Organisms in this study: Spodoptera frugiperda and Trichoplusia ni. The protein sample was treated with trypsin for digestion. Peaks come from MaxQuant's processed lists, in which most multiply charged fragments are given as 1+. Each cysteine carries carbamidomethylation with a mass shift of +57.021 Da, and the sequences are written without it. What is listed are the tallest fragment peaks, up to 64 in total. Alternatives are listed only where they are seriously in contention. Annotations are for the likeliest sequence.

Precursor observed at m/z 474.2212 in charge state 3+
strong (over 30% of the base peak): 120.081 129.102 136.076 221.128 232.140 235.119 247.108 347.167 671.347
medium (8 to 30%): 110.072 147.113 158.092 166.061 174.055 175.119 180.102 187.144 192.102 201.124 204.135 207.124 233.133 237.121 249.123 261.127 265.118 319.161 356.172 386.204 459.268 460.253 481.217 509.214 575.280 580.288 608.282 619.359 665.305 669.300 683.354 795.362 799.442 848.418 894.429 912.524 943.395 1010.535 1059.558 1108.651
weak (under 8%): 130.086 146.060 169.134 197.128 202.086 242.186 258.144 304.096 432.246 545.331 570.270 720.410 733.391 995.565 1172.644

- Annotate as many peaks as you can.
  136.076 → imm. Y
232.140 → y(2)
347.167 → y(3)
110.072 → imm. H
265.118 → a(2)
175.119 → y(1)
509.214 → b(4)-H2O
795.362 → y(7)
665.305 → b(6)-H2O
894.429 → y(8)
460.253 → y(4)
575.280 → y(5)
943.395 → b(8)-H2O
158.092 → y(1)-NH3
669.300 → PHVGYD internal
608.282 → b(5)-H2O

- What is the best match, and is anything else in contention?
  - EYPHVGYDLDGR	99%

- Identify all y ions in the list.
  y1, y2, y3, y4, y5, y7 and y8.

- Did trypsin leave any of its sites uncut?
  Zero.

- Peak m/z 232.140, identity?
  Ion y(2) is the peak at m/z 232.140: the last 2 residues (GR), charge 1+.

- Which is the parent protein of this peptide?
  Ribosome biogenesis protein BOP1 homolog (LOC118267906, A0A9R0ETG4, Spodoptera frugiperda), residues 207 to 218.